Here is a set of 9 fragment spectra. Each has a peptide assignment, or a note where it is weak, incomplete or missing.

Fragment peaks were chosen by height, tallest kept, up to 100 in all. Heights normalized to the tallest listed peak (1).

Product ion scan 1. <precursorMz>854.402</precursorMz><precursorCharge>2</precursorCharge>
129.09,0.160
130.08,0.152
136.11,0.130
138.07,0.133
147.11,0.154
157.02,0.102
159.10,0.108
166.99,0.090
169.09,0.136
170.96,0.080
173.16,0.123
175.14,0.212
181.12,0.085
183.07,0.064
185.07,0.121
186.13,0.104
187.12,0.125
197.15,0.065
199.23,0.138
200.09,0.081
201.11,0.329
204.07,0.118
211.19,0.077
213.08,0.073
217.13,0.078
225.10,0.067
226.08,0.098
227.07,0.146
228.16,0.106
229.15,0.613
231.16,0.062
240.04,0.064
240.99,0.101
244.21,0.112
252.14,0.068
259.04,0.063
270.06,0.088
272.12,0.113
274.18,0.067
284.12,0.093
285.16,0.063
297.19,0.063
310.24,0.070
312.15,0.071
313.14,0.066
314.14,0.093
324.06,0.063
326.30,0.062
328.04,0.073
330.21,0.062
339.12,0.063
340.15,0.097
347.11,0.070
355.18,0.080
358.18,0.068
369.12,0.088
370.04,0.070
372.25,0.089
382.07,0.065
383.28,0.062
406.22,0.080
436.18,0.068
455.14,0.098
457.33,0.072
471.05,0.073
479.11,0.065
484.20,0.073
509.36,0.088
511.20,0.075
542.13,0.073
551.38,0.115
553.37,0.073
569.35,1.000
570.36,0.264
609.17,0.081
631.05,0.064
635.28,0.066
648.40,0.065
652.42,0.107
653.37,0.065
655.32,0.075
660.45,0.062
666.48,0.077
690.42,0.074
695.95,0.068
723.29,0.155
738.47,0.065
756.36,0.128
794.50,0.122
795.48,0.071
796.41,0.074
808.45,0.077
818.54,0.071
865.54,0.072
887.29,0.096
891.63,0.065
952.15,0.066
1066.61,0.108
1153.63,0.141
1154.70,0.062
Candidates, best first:
#1 VEVESGGSAAAT[Phospho]PPLSR (0.95)
Source protein: TSC22 domain family protein 4 (Tsc22d4, Q9EQN3) | Protein positions: 212-228
Fragment ions:
175.14 y1+
201.11 a2+
211.19 b2-H2O+
229.15 b2+
244.21 y2-H2O+
310.24 b3-H2O+
358.18 y3-NH3+
457.33 b4+
551.38 y5-H2O+
569.35 y5+
570.36 y5+ 13C
652.42 y6-H3PO4+
723.29 y7-H3PO4+
794.50 y8-H3PO4+
795.48 y8-H3PO4+ 13C
865.54 y9-H3PO4+
887.29 b10+
1066.61 y12-H3PO4+
1153.63 y13-H3PO4+
1154.70 y13-H3PO4+ 13C

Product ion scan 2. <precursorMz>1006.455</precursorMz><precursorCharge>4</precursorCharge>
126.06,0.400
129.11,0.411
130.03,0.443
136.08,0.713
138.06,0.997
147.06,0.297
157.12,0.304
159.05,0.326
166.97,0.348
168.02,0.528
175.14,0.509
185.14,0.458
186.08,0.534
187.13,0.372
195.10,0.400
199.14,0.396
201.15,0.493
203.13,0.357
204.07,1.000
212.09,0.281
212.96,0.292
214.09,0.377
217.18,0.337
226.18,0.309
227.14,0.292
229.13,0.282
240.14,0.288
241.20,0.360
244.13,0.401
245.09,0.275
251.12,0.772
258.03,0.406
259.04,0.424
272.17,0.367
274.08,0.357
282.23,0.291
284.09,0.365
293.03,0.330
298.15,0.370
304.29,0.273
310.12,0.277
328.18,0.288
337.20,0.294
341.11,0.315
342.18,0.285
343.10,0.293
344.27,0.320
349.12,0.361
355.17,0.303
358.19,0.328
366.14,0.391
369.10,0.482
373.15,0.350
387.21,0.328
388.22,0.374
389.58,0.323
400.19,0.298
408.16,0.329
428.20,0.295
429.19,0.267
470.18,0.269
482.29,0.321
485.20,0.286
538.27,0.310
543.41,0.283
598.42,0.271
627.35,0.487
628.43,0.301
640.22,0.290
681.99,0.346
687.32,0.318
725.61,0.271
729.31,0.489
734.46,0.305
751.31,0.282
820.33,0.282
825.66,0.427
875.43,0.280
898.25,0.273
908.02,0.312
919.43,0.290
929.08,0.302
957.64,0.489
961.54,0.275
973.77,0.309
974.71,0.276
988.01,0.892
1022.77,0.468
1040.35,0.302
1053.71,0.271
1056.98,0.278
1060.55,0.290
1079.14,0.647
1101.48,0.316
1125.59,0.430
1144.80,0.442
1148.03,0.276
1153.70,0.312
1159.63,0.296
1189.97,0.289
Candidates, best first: no reliable match

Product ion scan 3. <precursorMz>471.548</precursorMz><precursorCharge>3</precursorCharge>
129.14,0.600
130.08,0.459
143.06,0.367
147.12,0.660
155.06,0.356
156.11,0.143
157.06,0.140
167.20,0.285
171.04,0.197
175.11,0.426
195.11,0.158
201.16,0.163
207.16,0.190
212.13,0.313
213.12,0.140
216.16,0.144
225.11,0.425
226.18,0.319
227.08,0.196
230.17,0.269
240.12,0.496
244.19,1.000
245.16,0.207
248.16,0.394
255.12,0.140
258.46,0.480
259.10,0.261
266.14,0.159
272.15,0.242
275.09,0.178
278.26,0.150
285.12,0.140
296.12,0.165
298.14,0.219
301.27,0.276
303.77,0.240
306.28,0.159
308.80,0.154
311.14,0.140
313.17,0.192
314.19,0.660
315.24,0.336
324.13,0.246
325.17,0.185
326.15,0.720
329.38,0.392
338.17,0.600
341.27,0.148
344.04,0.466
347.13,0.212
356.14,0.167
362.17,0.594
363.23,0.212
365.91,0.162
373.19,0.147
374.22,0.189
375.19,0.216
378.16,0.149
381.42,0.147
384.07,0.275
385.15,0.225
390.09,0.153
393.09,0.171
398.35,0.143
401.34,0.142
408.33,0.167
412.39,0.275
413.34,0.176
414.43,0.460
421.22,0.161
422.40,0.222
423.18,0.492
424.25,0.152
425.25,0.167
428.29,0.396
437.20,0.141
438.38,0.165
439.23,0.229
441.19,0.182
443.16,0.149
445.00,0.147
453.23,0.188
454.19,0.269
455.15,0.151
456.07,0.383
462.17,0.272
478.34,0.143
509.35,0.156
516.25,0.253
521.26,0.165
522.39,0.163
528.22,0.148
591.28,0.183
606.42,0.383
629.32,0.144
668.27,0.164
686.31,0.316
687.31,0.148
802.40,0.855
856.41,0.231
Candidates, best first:
#1 HSHPGLGTSQS[Phospho]PK (0.65)
#2 HSHPGLGT[Phospho]SQSPK (0.25)
#3 HSHPGLGTS[Phospho]QSPK (0.05)
Localization is not certain.
Source protein: Calcium/calmodulin-dependent protein kinase type 1B (Pnck, Q9QYK9) | Protein positions: 330-342
Fragment ions (top candidate):
129.14 y1-H2O+
147.12 y1+
225.11 b2+
244.19 y2+
313.17 y3-H3PO4+
362.17 b3+
363.23 b3+ 13C
423.18 b12+++
439.23 prec-H3PO4+++
441.19 y4-H3PO4+ or b4-H2O+
516.25 b5+
528.22 y5-H3PO4+
686.31 b7+
687.31 b7+ 13C

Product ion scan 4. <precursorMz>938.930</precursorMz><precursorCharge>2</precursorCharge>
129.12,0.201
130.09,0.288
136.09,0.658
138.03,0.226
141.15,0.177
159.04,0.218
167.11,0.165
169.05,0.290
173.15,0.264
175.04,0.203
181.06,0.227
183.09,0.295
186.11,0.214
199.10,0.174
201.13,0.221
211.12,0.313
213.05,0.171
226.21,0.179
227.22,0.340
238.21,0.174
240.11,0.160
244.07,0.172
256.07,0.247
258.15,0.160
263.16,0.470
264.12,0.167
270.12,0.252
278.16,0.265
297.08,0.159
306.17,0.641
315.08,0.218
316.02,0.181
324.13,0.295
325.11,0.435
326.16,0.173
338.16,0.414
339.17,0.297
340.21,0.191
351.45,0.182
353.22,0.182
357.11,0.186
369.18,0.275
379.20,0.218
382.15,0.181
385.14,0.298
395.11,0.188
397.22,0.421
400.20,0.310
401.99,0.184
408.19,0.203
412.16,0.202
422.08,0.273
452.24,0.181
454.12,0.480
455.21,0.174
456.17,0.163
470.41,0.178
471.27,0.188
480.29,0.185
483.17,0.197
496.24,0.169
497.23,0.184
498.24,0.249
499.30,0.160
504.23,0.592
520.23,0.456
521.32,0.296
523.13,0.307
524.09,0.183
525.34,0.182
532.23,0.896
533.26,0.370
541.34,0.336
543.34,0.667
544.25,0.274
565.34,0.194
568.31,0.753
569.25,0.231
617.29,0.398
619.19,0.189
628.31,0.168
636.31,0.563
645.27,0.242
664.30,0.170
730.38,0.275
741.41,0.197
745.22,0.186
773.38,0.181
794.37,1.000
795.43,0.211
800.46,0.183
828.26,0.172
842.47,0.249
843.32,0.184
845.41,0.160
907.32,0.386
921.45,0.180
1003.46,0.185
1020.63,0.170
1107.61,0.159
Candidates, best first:
#1 LSSS[Phospho]WESLLPEPAHPF (0.50)
#2 LSS[Phospho]SWESLLPEPAHPF (0.30)
#3 LS[Phospho]SSWESLLPEPAHPF (0.10)
Localization is not certain.
Source protein: Spectrin beta chain, erythrocytic (Sptb, P15508) | Protein positions: 2113-2128
Fragment ions (top candidate):
159.04 immonium W
173.15 a2+
183.09 b2-H2O+
201.13 b2+
263.16 y2+
270.12 b3-H2O+
357.11 b4-H3PO4+
382.15 y3-H2O+
400.20 y3+
471.27 y4+
543.34 b5-H3PO4+
544.25 b5-H3PO4+ 13C
568.31 y5+
569.25 y5+ 13C
794.37 y7+
795.43 y7+ 13C
907.32 y8+
1020.63 y9+
1107.61 y10+

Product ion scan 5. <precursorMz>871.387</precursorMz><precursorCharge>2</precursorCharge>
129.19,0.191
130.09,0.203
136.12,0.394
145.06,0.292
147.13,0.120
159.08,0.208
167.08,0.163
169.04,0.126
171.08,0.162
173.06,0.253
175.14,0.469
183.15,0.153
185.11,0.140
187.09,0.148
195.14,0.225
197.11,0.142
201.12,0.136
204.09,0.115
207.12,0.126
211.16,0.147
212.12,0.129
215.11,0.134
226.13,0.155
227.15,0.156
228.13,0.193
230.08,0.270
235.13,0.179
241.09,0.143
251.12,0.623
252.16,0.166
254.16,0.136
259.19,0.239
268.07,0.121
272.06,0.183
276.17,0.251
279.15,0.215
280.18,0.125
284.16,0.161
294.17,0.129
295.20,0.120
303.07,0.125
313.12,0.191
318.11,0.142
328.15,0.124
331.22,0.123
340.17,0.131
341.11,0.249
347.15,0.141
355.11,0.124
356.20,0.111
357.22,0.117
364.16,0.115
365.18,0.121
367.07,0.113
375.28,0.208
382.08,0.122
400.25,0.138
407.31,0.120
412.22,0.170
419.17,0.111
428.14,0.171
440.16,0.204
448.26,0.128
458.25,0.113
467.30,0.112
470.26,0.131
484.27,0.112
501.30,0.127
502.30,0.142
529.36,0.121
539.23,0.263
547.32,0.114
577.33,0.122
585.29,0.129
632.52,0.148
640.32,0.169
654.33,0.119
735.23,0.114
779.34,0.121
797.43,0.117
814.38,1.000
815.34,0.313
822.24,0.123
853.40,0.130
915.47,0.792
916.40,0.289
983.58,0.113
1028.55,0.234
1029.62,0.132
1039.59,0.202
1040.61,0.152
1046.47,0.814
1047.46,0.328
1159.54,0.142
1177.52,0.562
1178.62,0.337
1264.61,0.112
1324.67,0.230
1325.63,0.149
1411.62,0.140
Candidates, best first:
#1 TAGTSFMMTPY[Phospho]VVTR (0.99)
Fragment ions:
145.06 a2+
173.06 b2+
175.14 y1+
230.08 b3+
259.19 y2-NH3+
276.17 y2+
303.07 a4+
313.12 b4-H2O+
331.22 b4+
357.22 y3-H2O+
375.28 y3+
400.25 b5-H2O+
458.25 y7++
547.32 b6-H2O+
814.38 y6+
815.34 y6+ 13C
915.47 y7+
916.40 y7+ 13C
1046.47 y8+
1047.46 y8+ 13C
1159.54 y9-H2O+
1177.52 y9+
1178.62 y9+ 13C
1324.67 y10+
1325.63 y10+ 13C
1411.62 y11+

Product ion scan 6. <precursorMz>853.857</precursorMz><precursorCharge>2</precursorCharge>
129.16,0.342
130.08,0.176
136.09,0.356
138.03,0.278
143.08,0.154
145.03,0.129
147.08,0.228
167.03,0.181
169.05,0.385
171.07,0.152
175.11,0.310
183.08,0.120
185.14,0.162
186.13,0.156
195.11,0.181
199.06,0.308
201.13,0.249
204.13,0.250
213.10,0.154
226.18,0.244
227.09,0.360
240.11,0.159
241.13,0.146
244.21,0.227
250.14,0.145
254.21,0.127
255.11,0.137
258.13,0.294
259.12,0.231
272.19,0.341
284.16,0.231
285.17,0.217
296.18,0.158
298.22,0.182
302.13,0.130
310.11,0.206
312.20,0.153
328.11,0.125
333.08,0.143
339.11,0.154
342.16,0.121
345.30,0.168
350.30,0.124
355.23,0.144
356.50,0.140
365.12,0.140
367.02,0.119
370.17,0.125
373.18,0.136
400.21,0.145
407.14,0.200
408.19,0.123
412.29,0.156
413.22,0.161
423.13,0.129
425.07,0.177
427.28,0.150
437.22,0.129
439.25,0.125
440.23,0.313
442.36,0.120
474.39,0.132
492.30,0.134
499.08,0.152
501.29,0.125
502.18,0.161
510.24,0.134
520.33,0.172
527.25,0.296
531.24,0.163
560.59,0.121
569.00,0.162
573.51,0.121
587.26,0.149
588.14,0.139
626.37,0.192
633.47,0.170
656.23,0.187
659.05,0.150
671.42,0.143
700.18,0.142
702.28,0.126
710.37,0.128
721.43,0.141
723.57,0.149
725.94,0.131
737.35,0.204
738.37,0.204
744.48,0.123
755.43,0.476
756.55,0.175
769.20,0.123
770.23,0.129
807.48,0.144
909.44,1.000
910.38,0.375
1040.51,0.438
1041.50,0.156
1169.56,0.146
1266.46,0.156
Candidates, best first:
#1 GSES[Phospho]PEMGPEVSPAPR (0.90)
#2 GS[Phospho]ESPEMGPEVSPAPR (0.10)
Localization is not certain.
Source protein: DNA-binding protein Rfx5 (Rfx5, Q9JL61) | Protein positions: 181-196
Fragment ions (top candidate):
145.03 b2+
175.11 y1+
255.11 y2-NH3+
272.19 y2+
423.13 b4-H2O+
440.23 y4+
510.24 y5-NH3+ or a5+
527.25 y5+
626.37 y6+
700.18 b7-H3PO4+
737.35 y7-H2O+
738.37 y7-NH3+
755.43 y7+
756.55 y7+ 13C
770.23 a7+
909.44 y9+
910.38 y9+ 13C
1040.51 y10+
1041.50 y10+ 13C
1169.56 y11+
1266.46 b13-H3PO4+ or y12+

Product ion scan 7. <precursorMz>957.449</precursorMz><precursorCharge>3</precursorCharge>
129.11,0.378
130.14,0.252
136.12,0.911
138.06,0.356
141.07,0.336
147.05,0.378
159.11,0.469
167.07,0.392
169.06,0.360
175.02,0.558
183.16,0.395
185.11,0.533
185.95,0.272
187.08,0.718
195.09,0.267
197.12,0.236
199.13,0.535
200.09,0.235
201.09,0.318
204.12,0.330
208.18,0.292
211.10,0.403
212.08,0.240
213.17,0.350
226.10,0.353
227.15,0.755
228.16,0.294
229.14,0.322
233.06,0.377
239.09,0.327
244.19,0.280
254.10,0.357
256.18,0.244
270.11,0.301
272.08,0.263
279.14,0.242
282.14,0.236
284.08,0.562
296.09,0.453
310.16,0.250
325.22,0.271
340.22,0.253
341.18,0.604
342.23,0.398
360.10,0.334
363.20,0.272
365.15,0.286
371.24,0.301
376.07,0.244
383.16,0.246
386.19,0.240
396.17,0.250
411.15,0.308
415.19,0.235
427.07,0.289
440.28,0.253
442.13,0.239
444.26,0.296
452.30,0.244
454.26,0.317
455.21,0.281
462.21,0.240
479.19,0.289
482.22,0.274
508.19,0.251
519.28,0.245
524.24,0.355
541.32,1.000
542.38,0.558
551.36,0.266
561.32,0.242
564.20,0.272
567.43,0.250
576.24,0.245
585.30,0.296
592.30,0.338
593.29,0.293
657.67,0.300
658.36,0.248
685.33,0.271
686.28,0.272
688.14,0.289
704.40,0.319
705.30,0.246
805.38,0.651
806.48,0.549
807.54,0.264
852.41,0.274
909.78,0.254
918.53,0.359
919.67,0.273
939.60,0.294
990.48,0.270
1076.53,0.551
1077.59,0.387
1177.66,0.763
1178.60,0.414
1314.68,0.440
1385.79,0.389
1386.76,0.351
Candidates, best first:
#1 GEDSS[Phospho]PENILTYVAHTSALTYPPATR (0.55)
#2 GEDSSPENILT[Phospho]YVAHTSALTYPPATR (0.20)
#3 GEDS[Phospho]SPENILTYVAHTSALTYPPATR (0.15)
Localization is not certain.
Source protein: Receptor-type tyrosine-protein phosphatase N2 (Ptprn2, P80560) | Protein positions: 181-206
Fragment ions (top candidate):
136.12 immonium Y
159.11 a2+
169.06 b2-H2O+
175.02 y1+
187.08 b2+
284.08 b3-H2O+
444.26 y4+
541.32 y5+
704.40 y6+
805.38 y7+
918.53 y8+
1076.53 y10+
1077.59 y10+ 13C
1177.66 y11+
1178.60 y11+ 13C
1314.68 y12+
1385.79 y13+
1386.76 y13+ 13C

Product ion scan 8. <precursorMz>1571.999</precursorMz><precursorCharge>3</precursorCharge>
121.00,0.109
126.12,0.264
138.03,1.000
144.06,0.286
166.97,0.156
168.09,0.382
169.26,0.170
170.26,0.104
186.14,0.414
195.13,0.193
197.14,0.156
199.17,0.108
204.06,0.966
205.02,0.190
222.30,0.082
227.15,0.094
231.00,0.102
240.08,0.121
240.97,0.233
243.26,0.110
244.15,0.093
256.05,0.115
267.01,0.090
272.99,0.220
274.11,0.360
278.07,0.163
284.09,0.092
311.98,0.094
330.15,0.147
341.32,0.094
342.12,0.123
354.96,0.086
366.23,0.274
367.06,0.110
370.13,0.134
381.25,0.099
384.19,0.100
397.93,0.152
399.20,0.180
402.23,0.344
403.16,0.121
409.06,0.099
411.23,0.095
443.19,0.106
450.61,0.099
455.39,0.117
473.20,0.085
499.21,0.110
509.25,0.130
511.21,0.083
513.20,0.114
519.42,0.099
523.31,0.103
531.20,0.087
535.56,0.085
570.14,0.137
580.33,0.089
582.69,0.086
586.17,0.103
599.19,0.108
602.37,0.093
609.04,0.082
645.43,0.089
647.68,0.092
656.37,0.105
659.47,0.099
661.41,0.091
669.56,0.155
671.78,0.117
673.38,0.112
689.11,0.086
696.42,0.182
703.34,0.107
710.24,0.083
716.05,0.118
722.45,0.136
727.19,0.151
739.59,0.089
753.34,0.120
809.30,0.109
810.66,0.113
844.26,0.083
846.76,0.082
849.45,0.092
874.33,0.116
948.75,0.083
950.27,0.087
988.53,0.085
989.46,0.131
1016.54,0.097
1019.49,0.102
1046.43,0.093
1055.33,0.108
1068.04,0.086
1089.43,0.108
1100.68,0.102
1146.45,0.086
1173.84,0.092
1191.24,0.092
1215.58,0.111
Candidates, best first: no confident match

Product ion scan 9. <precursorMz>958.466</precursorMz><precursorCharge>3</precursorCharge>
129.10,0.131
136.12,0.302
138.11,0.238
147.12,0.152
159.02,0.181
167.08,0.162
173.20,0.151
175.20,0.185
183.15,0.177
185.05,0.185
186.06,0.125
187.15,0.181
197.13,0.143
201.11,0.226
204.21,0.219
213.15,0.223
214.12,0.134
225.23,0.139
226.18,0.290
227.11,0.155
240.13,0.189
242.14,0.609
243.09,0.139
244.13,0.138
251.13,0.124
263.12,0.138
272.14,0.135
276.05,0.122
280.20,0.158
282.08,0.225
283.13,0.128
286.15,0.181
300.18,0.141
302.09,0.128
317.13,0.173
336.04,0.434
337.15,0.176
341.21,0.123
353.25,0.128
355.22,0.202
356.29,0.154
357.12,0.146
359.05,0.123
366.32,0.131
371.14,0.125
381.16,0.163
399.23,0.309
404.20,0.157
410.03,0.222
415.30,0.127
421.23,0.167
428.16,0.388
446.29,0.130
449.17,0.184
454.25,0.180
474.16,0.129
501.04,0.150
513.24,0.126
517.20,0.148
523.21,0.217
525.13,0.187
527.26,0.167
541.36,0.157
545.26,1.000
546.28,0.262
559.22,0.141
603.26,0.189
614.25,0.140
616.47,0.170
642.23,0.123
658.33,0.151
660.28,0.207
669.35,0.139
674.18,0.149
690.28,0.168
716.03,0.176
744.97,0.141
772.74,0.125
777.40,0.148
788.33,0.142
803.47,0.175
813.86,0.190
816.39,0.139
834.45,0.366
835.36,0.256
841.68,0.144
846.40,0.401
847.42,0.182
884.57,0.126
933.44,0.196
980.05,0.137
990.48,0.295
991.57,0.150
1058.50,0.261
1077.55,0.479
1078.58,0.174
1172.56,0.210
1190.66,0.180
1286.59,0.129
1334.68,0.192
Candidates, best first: unassigned

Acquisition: Taxon: Mus musculus. What were the spectra measured on? Orbitrap Fusion Lumos. Expect fragment mass errors of up to 0.5 m/z.